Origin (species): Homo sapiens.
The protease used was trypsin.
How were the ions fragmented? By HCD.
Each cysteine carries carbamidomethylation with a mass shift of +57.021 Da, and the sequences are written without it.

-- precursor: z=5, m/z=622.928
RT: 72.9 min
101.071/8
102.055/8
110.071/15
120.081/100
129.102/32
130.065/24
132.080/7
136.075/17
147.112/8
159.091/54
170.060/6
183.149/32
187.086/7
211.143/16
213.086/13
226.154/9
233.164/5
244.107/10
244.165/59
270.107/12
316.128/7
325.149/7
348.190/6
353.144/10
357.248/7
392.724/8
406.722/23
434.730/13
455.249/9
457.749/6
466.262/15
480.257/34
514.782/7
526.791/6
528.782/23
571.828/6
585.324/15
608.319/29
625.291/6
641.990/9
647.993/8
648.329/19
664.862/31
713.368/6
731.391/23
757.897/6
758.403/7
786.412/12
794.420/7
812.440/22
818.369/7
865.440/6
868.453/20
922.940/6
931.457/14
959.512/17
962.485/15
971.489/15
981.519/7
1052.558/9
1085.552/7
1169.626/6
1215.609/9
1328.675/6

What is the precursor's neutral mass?
Neutral mass: 3109.604 Da; formula: (m/z − 1.00728) × 5.

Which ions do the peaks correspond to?
101.071 imm Q
102.055 imm E
110.071 imm H
120.081 imm F
129.102 y(1)-H2O+
132.080 b(3)+++
136.075 imm Y
147.112 y(1)+
159.091 imm W
183.149 internal PL-CO
211.143 internal PL
213.086 internal PD
226.154 y(2)-H2O+
244.107 internal GW
244.165 y(2)+
270.107 internal PDG
348.190 internal LYA
357.248 y(3)+
406.722 b(7)++
434.730 y(8)++
480.257 b(8)++
526.791 y(10)++
528.782 b(9)++
585.324 b(10)++
608.319 y(11)++
647.993 y(18)+++
648.329 y(18)+++ M+1
664.862 y(12)++
731.391 y(7)+
757.897 y(13)++
758.403 y(13)++ M+1
786.412 y(14)++
794.420 b(7)-H2O+
812.440 b(7)+
865.440 y(16)++
868.453 y(8)+
959.512 b(8)+
962.485 y(18)-H2O++
971.489 y(18)++
1052.558 y(10)+

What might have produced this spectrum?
{"KHQGTLFFPLPDGTGWLYALHGTSELPK": "firm"}

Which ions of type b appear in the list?
b3, b7, b8, b9 and b10.

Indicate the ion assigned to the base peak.
Ion: imm F. m/z: 120.081. Corresponds to the immonium ion of phenylalanine.

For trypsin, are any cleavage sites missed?
The sequence shows 1: after K1.

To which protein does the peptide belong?
Hydrocephalus-inducing protein homolog (HYDIN, Q4G0P3), residues 4702 to 4729.